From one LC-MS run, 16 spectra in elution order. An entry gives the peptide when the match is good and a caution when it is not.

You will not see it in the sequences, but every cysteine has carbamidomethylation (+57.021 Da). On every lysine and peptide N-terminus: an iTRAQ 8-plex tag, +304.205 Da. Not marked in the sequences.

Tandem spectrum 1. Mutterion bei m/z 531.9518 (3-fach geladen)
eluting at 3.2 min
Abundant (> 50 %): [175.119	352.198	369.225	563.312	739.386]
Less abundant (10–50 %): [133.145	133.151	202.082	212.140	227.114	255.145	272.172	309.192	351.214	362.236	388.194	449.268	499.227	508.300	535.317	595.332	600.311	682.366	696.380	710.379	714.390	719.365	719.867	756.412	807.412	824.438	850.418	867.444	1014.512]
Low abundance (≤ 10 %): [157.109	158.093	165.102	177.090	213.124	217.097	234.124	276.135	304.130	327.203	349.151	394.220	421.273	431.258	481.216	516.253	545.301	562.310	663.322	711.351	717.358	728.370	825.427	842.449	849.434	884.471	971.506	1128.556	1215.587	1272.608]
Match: GSNFQGSSRPPR (very high, 99%)
Modified residues: only the fixed ones
Chemical formula: C60[13C]7H108N23[15N]O21
Ions assigned: y3 at 369.225, b3 at 563.312, y7-NH3 at 739.386, y3-NH3 at 352.198, y1 at 175.119, y8-NH3 at 867.444, b2 at 449.268, y2-NH3 at 255.145, b1 at 362.236, y9-NH3 at 1014.512, a3 at 535.317, int(GSSR) at 388.194, y7 at 756.412, y5-NH3 at 595.332, y3-H2O at 351.214, y2 at 272.172, y6-NH3 at 682.366, int(SN) at 202.082, y4-NH3 at 508.300, b4 at 710.379, y8 at 884.471, a2 at 421.273, y10-NH3 at 1128.556, b2-H2O at 431.258, y11-NH3 at 1215.587, y1-H2O at 157.109, y1-NH3 at 158.093, int(SNF) at 349.151, int(FQ) at 276.135, b3-H2O at 545.301

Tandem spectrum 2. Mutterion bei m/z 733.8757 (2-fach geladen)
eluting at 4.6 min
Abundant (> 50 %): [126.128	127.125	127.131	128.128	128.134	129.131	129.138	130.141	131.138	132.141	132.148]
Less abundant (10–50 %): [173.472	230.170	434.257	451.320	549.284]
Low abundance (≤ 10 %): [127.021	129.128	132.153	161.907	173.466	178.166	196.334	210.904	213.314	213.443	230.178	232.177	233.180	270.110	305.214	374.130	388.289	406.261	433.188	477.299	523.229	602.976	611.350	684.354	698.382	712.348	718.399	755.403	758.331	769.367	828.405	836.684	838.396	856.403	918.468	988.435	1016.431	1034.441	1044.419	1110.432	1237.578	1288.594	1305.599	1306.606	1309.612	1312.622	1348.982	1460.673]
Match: EDYGSCK (high, 90%)
Modified residues: only the fixed ones
Chemical formula: C48[13C]14H99N15[15N]2O21S
Ions assigned: b2 at 549.284, y1 at 451.320, b1 at 434.257, whole tag at 305.214, y4 at 755.403, b3 at 712.348, y2 at 611.350, y5 at 918.468, a3 at 684.354, y3 at 698.382, b4 at 769.367, a1 at 406.261, b5 at 856.403, a6 at 988.435, b6 at 1016.431, a5 at 828.405, b5-H2O at 838.396

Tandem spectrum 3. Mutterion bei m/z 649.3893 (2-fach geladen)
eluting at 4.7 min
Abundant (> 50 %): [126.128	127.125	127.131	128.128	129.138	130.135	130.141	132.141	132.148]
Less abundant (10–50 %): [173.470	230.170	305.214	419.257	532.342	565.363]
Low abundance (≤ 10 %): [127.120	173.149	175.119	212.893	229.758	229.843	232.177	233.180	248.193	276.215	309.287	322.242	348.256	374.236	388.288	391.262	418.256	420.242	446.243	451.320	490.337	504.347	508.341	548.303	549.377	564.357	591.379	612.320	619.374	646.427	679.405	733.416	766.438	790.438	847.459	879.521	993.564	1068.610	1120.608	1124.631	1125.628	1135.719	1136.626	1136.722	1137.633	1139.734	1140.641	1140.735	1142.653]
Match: NLSNGGK (low, 45%); or NISNGGK (low, 45%)
Leucine and isoleucine cannot be told apart here.
Ions assigned, taking the likeliest candidate: b1 at 419.257, b2 at 532.342, whole tag at 305.214, y3 at 565.363, a2 at 504.347, y5 at 766.438, b4 at 733.416, b3 at 619.374, y2 at 508.341, a1 at 391.262, y4 at 679.405, y1 at 451.320, a3 at 591.379, b5 at 790.438, y6 at 879.521, b6 at 847.459, y2-H2O at 490.337

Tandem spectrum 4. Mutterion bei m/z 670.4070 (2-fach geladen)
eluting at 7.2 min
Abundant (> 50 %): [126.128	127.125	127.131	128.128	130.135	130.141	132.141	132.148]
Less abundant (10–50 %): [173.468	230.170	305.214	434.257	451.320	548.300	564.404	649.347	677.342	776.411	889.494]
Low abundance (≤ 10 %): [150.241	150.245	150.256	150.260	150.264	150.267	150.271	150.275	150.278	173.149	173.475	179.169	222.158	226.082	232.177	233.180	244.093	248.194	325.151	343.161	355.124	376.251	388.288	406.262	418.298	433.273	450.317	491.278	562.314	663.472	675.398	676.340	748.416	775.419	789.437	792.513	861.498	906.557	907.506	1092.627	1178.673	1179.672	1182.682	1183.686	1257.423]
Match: AGDDILK (high, 90%)
Modified residues: only the fixed ones
Chemical formula: C45[13C]14H102N14[15N]2O18
Ions assigned: y1 at 451.320, b5 at 776.411, whole tag at 305.214, y2 at 564.404, b6 at 889.494, b3 at 548.300, a5 at 748.416, b2 at 433.273, y4 at 792.513, b1 at 376.251, a6 at 861.498

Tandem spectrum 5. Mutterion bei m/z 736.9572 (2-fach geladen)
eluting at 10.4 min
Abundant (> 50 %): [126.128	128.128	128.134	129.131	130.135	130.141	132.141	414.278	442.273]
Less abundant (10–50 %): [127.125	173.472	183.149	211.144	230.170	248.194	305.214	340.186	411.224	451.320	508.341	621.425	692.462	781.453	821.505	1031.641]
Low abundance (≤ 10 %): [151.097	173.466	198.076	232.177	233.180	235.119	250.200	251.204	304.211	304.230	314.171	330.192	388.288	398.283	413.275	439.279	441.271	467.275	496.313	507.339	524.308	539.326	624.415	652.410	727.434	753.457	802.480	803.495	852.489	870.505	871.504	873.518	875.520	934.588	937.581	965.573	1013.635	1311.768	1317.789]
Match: HPLEALGK (very high, 99%)
Modified residues: only the fixed ones
Chemical formula: C53[13C]14H113N17[15N]2O17
Ions assigned: b1 at 442.273, a1 at 414.278, y7 at 1031.641, whole tag at 305.214, y2 at 508.341, int(PLEA) at 411.224, int(PLE) at 340.186, y4 at 692.462, b4 at 781.453, y3 at 621.425, y1 at 451.320, y5 at 821.505, b5 at 852.489, b3 at 652.410, a3 at 624.415, b2 at 539.326, y6 at 934.588, b6 at 965.573, a4 at 753.457, int(LEA) at 314.171, int(PLEAL) at 524.308, y5-H2O at 803.495, a6 at 937.581, y7-H2O at 1013.635

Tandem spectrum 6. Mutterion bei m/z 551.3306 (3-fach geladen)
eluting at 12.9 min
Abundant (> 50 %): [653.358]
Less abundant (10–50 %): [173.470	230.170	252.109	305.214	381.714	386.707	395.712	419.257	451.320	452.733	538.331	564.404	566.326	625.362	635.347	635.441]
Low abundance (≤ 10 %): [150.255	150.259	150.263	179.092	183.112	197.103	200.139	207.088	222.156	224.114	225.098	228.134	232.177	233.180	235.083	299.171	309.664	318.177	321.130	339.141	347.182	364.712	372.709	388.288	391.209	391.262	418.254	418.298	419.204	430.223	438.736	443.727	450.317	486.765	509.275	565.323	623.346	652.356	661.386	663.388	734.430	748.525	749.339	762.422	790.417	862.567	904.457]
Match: NFSHNLALK (very high, 99%)
Modified residues: only the fixed ones
Chemical formula: C61[13C]14H122N20[15N]2O19
Ions assigned: b3 at 653.358, b2 at 566.326, b1 at 419.257, y1 at 451.320, b3-H2O at 635.347, b5++ at 452.733, y2 at 564.404, b4++ at 395.712, a2 at 538.331, a3 at 625.362, y3 at 635.441, b4-H2O++ at 386.707, whole tag at 305.214, int(HN) at 252.109, int(NL-CO) at 200.139, int(SH-CO) at 197.103, y4 at 748.525, b4 at 790.417, a1 at 391.262, int(SH) at 225.098, int(SH-H2O) at 207.088, int(NL) at 228.134, b6++ at 509.275, a4 at 762.422, int(SHN) at 339.141, int(NLA) at 299.171, b5-H2O++ at 443.727, b5 at 904.457, y5 at 862.567, int(HN-CO) at 224.114, int(SHN-H2O) at 321.130

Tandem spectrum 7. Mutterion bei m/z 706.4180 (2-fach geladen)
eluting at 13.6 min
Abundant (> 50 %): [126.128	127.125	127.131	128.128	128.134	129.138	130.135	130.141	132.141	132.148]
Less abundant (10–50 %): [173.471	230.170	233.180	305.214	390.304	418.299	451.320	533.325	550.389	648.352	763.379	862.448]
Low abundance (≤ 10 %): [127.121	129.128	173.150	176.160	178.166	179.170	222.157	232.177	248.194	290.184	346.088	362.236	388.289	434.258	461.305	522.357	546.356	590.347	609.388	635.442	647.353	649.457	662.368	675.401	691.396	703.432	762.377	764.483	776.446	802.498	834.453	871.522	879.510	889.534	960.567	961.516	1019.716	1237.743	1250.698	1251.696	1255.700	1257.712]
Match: LDDDVVK (very high, 99%)
Modified residues: only the fixed ones
Chemical formula: C48[13C]14H106N14[15N]2O20
Ions assigned: b4 at 763.379, y1 at 451.320, whole tag at 305.214, b1 at 418.299, b5 at 862.448, a1 at 390.304, y2 at 550.389, b3 at 648.352, b2 at 533.325, b6 at 961.516, a5 at 834.453, y4 at 764.483, y3 at 649.457, y5 at 879.510

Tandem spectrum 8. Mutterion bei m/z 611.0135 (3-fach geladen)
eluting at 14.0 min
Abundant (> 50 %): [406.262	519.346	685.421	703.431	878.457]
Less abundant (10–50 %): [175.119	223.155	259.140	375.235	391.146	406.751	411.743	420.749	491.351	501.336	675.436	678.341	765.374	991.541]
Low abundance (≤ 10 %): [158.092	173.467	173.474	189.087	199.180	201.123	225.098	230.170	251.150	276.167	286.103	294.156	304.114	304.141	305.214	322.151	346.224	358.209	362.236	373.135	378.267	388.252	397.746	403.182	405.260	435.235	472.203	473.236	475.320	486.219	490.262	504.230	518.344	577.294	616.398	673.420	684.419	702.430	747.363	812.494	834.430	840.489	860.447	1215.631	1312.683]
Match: ITSPHIQFSRGQR (high, 85%)
Modified residues: only the fixed ones
Chemical formula: C73[13C]7H131N26[15N]O22
Ions assigned: b2 at 519.346, b4 at 703.431, y7 at 878.457, b4-H2O at 685.421, y1 at 175.119, y8 at 991.541, a4 at 675.436, b2-H2O at 501.336, a2 at 491.351, b5++ at 420.749, int(HI-CO) at 223.155, b5-H2O++ at 411.743, y7-H2O at 860.447, y11 at 1312.683, y1-NH3 at 158.092, whole tag at 305.214, int(TS) at 189.087, int(SPH) at 322.151, int(HI) at 251.150, int(SPHI) at 435.235, b5 at 840.489, int(SPH-H2O) at 304.141, a5 at 812.494

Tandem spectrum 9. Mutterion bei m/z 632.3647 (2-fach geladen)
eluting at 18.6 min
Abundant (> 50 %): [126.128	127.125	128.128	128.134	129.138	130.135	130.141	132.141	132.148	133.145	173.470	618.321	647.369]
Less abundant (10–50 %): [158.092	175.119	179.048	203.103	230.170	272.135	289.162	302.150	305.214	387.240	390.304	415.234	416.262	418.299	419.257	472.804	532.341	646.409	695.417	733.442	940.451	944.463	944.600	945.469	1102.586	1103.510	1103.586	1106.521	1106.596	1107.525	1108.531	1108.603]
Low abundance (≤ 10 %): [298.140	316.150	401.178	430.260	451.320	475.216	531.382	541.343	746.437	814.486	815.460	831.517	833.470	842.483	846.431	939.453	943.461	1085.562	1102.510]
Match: ILDSIENR (high, 90%)
Modified residues: only the fixed ones
Chemical formula: C47[13C]7H94N15[15N]O18
Ions assigned: y5 at 618.321, y2 at 289.162, y1 at 175.119, whole tag at 305.214, y2-NH3 at 272.135, b3 at 646.409, b1 at 418.299, b4 at 733.442, y1-NH3 at 158.092, a1 at 390.304, y7 at 846.431, b2 at 531.382, y3-NH3 at 401.178

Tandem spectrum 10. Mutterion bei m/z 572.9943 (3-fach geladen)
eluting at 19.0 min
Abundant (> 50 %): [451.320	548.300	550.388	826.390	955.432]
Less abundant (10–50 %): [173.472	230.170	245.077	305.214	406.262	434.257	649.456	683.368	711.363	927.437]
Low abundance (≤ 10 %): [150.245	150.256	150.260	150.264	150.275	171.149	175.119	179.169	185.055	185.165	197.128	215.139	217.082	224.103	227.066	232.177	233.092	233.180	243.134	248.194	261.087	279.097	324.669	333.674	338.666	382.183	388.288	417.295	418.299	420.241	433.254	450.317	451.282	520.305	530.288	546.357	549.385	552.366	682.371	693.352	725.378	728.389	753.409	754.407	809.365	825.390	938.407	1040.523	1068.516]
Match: ENYDELVVK (very high, 99%)
Modified residues: only the fixed ones
Chemical formula: C63[13C]14H125N17[15N]2O24
Ions assigned: b4 at 826.390, y1 at 451.320, y2 at 550.388, b2 at 548.300, b5 at 955.432, b1 at 434.257, whole tag at 305.214, a5 at 927.437, b3 at 711.363, y3 at 649.456, a3 at 683.368, int(DE) at 245.077, a1 at 406.262, a2 at 520.305, b6 at 1068.516, int(YD) at 279.097, b2-H2O at 530.288, a6 at 1040.523, int(EL-CO) at 215.139, int(DE-CO) at 217.082, b4-NH3 at 809.365, b3-H2O at 693.352, int(EL) at 243.134, b5-NH3 at 938.407, int(DE-H2O) at 227.066

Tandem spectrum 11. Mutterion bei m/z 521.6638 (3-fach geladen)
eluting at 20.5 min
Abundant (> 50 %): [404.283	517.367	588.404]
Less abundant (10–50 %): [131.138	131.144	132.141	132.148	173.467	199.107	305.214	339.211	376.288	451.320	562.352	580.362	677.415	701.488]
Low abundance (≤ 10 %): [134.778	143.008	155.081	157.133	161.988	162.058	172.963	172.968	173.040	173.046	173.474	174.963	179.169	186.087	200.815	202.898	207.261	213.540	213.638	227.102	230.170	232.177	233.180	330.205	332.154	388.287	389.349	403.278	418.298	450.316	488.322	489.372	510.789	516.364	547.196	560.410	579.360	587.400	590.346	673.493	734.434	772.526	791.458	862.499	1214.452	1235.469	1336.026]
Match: VIAIAGGPEK (very high, 99%)
Modified residues: only the fixed ones
Chemical formula: C57[13C]14H123N17[15N]2O19
Ions assigned: b3 at 588.404, b2 at 517.367, b1 at 404.283, y1 at 451.320, y2 at 580.362, a1 at 376.288, b4 at 701.488, whole tag at 305.214, y3++ at 339.211, y2-H2O at 562.352, int(PE-CO) at 199.107, y3 at 677.415, int(GP) at 155.081, a3 at 560.410, y5 at 791.458, int(PE) at 227.102, a2 at 489.372, b5 at 772.526, a4 at 673.493, y3-H2O++ at 330.205, y4 at 734.434, y6 at 862.499, int(AGG) at 186.087

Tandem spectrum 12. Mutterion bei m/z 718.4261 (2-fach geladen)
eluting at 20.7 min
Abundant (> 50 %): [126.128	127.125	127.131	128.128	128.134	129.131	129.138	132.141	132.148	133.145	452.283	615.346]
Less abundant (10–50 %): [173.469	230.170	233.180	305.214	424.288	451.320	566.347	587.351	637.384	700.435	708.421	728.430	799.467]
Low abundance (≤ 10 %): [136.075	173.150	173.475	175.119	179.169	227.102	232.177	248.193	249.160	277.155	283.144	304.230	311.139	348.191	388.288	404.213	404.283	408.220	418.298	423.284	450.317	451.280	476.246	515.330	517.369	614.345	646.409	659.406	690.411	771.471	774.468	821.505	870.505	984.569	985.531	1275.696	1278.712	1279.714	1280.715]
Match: FYIAADK (very high, 99%)
Modified residues: only the fixed ones
Chemical formula: C54[13C]14H106N14[15N]2O17
Ions assigned: b1 at 452.283, b2 at 615.346, a1 at 424.288, whole tag at 305.214, y1 at 451.320, b3 at 728.430, a2 at 587.351, b4 at 799.467, y4 at 708.421, y3 at 637.384, y2 at 566.347, a3 at 700.435, imm(Y) at 136.075, y5 at 821.505, b6 at 985.531, y6 at 984.569, b5 at 870.505, a4 at 771.471, int(YIA) at 348.191, y4-H2O at 690.411

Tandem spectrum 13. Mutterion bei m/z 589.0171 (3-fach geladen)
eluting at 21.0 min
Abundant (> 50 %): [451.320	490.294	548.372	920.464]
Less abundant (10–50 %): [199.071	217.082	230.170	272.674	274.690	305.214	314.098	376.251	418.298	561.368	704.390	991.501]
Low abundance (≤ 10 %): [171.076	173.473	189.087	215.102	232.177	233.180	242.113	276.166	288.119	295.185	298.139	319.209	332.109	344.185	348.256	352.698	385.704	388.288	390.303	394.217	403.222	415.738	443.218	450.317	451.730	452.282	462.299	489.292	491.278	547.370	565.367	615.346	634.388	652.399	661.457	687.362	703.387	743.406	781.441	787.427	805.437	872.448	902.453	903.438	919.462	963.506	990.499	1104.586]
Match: ANVDTDAIIPK (very high, 99%)
Modified residues: only the fixed ones
Chemical formula: C64[13C]14H133N19[15N]2O24
Ions assigned: y2 at 548.372, b2 at 490.294, b6 at 920.464, y1 at 451.320, b4 at 704.390, b7 at 991.501, b1 at 376.251, whole tag at 305.214, y2++ at 274.690, int(DT-H2O) at 199.071, int(DT) at 217.082, a3 at 561.368, int(DTD-H2O) at 314.098, y3 at 661.457, a7 at 963.506, int(VD) at 215.102, int(DTD) at 332.109, b5 at 805.437, a1 at 348.256, a2 at 462.299, b6-H2O at 902.453, int(DT-CO) at 189.087, b8 at 1104.586, b6-NH3 at 903.438, int(TDA) at 288.119, b5-H2O at 787.427, b4-NH3 at 687.362

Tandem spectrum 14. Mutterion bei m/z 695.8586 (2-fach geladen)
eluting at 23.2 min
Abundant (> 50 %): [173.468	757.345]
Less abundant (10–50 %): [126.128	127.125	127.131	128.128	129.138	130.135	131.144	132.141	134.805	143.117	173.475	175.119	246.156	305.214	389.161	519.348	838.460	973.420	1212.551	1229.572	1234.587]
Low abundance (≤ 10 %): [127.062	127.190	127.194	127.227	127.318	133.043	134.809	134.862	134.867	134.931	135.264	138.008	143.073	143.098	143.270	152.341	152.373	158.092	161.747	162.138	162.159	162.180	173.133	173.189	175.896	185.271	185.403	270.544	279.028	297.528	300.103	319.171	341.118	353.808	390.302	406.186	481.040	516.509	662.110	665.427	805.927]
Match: ITDFGFCAR (very high, 99%)
Modified residues: only the fixed ones
Chemical formula: C55[13C]7H95N16[15N]O17S
Ions assigned: y6 at 757.345, y1 at 175.119, y3-NH3 at 389.161, b2 at 519.348, y2 at 246.156, b5 at 838.460, whole tag at 305.214, y8 at 973.420, a1 at 390.302, imm(C(cam)) at 133.043, y1-NH3 at 158.092, y3 at 406.186

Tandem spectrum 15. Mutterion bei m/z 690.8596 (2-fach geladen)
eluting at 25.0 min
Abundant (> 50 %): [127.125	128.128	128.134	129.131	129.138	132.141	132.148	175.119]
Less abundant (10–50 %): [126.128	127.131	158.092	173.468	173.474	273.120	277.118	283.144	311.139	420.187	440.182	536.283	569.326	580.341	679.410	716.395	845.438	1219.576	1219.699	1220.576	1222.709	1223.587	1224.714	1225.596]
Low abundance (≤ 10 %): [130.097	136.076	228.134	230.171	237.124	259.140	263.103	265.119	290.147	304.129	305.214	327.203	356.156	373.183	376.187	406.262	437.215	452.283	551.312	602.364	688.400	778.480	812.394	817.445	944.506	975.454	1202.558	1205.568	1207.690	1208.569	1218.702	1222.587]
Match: TYFEVFDR (very high, 99%)
Modified residues: only the fixed ones
Chemical formula: C58[13C]7H93N14[15N]O18
Ions assigned: y1 at 175.119, y4 at 536.283, b4 at 845.438, b2 at 569.326, y1-NH3 at 158.092, int(YFE) at 440.182, b3 at 716.395, y2-NH3 at 273.120, y3-NH3 at 420.187, imm(Y) at 136.076, b1 at 406.262, int(FEV) at 376.187, whole tag at 305.214, y3 at 437.215, y2 at 290.147, a3 at 688.400, y6 at 812.394, a4 at 817.445, y7 at 975.454, b5 at 944.506, b2-H2O at 551.312

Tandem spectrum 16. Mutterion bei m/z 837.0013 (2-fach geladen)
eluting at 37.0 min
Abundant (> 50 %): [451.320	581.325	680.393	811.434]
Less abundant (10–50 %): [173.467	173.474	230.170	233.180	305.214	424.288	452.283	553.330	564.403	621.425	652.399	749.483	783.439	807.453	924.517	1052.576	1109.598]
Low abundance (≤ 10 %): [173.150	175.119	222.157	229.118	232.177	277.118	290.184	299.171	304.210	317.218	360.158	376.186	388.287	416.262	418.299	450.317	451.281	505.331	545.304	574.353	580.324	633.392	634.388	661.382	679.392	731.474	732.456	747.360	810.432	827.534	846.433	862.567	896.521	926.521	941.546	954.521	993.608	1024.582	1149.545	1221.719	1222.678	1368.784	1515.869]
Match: FEVMLQGIK (very high, 99%)
Modified residues: only the fixed ones
Chemical formula: C63[13C]14H129N17[15N]2O19S
Ions assigned: b2 at 581.325, b3 at 680.393, b4 at 811.434, y1 at 451.320, b1 at 452.283, y3 at 621.425, b5 at 924.517, whole tag at 305.214, a1 at 424.288, a3 at 652.399, b7 at 1109.598, b6 at 1052.576, a2 at 553.330, y4 at 749.483, y2 at 564.403, a4 at 783.439, y4-NH3 at 732.456, y5 at 862.567, y6 at 993.608, int(LQG) at 299.171, y4-H2O at 731.474, int(EV) at 229.118, a5 at 896.521, b8 at 1222.678, int(EVM) at 360.158, y8 at 1221.719, a6 at 1024.582

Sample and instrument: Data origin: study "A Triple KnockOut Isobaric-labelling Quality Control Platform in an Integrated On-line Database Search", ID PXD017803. The sample was obtained from Saccharomyces cerevisiae. Proteins were digested with trypsin. MS/MS fragmentation: HCD.